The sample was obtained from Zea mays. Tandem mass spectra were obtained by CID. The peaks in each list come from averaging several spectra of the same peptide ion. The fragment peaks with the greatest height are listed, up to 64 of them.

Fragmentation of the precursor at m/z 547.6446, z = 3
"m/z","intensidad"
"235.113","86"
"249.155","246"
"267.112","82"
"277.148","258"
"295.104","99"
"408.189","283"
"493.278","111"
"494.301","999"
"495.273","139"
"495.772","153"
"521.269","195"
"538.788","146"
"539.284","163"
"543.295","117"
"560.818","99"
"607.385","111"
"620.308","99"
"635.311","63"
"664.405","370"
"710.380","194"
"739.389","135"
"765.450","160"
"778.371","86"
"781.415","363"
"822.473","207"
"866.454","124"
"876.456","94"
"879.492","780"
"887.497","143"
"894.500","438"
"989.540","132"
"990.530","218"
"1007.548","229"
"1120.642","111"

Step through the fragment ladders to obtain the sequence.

Precursor: m/z 547.6446; charge: 3+; neutral mass: 1639.912 Da.

Beginning at water plus a proton (19.018), read the y ions from the C-terminus:
y? 494.301: +475.283 = a gap that this step does not resolve
y? 607.385: +113.084 = L/I
y? 664.405: +57.020 = G
y? 765.450: +101.045 = T
y? 822.473: +57.023 = G
y? 879.492: +57.019 = G
y? 1007.548: +128.056 = Q
y? 1120.642: +113.094 = L/I
Last y ion to whole peptide (MH+): 520.28 = a gap that this step does not resolve

b ions read from the N-terminal end; the starting point is a proton (1.007):
b2 277.148: +276.141 = a mass that would fit L/I + Y
b3 408.189: +131.041 = M
b4 521.269: +113.080 = L/I
b? 876.456: +355.187 = a gap that this step does not resolve

Combined: <276.141>MLLQGGTGL<475.283>. These steps give only the mass of each gap. Each L may be isoleucine.

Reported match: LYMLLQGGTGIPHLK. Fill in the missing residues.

276.141 = LY (calculated 276.147)
475.283 = PHLK (calculated 475.291)
Its calculated mass is 1639.912 Da, and the precursor gives 1639.912.

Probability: 0.99
Ion assignments: y4 at 494.301; y5 at 607.385; y6 at 664.405; y7 at 765.450; y8 at 822.473; y9 at 879.492; y10 at 1007.548; y11 at 1120.642; y11(2+) at 560.818; b2 at 277.148; b3 at 408.189; b4 at 521.269; b8 at 876.456; y10-18 at 989.540; y10-17 at 990.530; y10-18(2+) at 495.273; b14-17(2+) at 739.389; a2 at 249.155; a4 at 493.278; PH internal at 235.113; YM-28 internal at 267.112; YM internal at 295.104; y10-18(2+) M+1 at 495.772